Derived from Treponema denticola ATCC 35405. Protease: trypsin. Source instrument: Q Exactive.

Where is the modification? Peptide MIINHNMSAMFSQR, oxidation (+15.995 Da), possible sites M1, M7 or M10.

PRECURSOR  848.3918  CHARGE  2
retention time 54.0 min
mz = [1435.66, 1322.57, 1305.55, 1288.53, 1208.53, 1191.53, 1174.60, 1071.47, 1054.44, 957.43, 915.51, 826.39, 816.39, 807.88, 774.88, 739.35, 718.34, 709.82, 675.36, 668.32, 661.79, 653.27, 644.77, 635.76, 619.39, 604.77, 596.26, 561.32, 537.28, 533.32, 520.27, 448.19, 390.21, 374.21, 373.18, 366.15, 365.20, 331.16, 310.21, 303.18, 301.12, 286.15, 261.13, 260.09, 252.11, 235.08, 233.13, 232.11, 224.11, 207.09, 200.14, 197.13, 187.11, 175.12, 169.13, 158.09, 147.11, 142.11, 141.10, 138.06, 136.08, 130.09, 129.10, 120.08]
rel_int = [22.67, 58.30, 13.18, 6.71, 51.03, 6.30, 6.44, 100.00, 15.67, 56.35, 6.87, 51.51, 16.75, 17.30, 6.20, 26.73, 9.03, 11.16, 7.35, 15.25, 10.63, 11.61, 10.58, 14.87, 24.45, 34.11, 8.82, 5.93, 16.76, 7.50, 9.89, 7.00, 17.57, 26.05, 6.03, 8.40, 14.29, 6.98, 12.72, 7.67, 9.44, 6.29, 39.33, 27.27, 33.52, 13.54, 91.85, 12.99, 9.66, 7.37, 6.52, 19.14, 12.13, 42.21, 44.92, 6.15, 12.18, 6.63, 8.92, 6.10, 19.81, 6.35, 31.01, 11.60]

So it is M1: M(ox)IINHNMSAMFSQR. Fits M1, not M7: y9 at 1071.47, y10 at 1208.53 and y11 at 1322.57. A fit to b8 at 957.43, y9 at 1071.47 and y11 at 1322.57 is obtained with M1 and not with M10.

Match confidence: high
Fragment assignments: Imm-F (120.08) | y1-NH3 (158.09) | y1 (175.12) | b2-CH4SO (197.13) | int NH-CO (224.11) | a2 (233.13) | int NH (252.11) | b2 (261.13) | y2-NH3 (286.15) | y2 (303.18) | b3-CH4SO (310.21) | int INH (365.20) | int NHN (366.15) | y3-NH3 (373.18) | b3 (374.21) | y3 (390.21) | y4 (537.28) | b5-CH4SO (561.32) | y10-NH3^2 (596.26) | y10^2 (604.77) | y11-NH3^2 (653.27) | y11^2 (661.79) | y5 (668.32) | b6-CH4SO (675.36) | y12-NH3^2 (709.82) | y12^2 (718.34) | b6 (739.35) | y13^2 (774.88) | prec-CH4SO^2 (816.39) | y7 (826.39) | b8 (957.43) | y9-NH3 (1054.44) | y9 (1071.47) | y10 (1208.53) | y11-NH3 (1305.55) | y11 (1322.57) | y12 (1435.66)